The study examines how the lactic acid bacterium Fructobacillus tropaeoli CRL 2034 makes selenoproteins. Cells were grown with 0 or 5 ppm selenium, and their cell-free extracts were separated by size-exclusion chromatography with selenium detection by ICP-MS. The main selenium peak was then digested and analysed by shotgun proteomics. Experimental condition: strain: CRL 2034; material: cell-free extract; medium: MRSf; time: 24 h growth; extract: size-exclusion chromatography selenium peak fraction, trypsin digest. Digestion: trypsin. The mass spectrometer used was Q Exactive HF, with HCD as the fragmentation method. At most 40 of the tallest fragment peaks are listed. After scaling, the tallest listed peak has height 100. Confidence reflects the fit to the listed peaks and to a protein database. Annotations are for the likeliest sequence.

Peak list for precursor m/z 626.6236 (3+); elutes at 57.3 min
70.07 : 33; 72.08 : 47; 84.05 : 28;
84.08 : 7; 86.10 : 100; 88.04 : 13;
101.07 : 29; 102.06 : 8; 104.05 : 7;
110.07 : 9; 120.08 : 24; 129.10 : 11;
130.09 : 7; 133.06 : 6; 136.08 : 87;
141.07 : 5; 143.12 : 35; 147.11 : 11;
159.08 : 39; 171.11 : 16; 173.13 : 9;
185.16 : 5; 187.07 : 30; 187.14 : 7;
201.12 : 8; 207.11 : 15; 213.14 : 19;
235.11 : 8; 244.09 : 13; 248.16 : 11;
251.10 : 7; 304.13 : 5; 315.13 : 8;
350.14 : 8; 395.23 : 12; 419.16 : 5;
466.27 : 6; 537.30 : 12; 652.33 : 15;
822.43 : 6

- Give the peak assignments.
  84.05 imm Q-NH3 | 84.08 imm K-NH3 | 86.10 imm L/I | 88.04 a1 | 101.07 imm Q | 120.08 imm F | 129.10 y1-H2O | 130.09 y1-NH3 | 136.08 imm Y | 143.12 internal-GL-CO | 147.11 y1 | 159.08 a2 | 171.11 internal-GL | 187.07 b2 | 207.11 internal-AY-CO | 235.11 internal-AY | 244.09 internal-DQ | 248.16 y2 | 251.10 internal-YS | 315.13 internal-ADQ | 350.14 b3 | 395.23 y3 | 419.16 b4-H2O | 466.27 y4 | 537.30 y5 | 652.33 y6 | 822.43 y8

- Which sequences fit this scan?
  DAYSFSADQAGLDAAFTK (prob. 99%)

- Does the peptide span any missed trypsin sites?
  None.

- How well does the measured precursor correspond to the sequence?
  Error in ppm: +0.6 (calculated m/z 626.6233).

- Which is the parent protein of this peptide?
  Proline--tRNA ligase (proS, A0ABM9MRV8), residues 159 to 176.